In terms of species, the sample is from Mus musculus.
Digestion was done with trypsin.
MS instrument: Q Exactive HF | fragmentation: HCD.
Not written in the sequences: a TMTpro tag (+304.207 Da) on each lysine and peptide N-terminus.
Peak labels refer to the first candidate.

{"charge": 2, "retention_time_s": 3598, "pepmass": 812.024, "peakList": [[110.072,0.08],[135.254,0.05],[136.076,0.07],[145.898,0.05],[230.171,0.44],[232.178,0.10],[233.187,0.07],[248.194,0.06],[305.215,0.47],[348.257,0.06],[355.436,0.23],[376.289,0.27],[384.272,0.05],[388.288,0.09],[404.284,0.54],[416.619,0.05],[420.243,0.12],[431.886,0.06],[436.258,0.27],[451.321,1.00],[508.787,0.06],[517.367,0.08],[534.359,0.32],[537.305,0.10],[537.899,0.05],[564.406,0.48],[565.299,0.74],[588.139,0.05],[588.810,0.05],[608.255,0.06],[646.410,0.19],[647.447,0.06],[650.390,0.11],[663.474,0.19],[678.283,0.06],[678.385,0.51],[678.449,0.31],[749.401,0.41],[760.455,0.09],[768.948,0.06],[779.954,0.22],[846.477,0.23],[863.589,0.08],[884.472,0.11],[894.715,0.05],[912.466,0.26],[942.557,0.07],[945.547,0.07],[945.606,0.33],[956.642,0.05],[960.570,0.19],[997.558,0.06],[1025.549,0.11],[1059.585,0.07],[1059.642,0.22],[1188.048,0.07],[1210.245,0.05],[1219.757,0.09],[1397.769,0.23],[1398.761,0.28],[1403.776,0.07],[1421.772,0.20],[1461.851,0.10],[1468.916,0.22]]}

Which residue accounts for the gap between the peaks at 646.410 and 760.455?
The spacing of 114.045 matches asparagine (N), whose residue mass is 114.043.

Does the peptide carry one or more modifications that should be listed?
No, none.

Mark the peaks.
{"y1": 451.32, "b1": 404.28, "y2": 564.41, "tag ion": 305.22, "a1": 376.29, "b7": 1059.64, "b3": 646.41, "b6": 960.57, "y3": 663.47, "y8": 1219.76, "b4": 760.46, "y5": 863.59, "b2": 517.37, "b6-H2O": 942.56}

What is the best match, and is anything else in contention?
VLENSLVLK
Est. probability: 99%
Next best: none
Probable second peptide in the scan: MELPAVNLK, 2+, precursor 812.00. Ions: b2 565.30, b3 678.39, y3 678.45, b5 846.48, b6 945.55, y6 945.61, b7 1059.59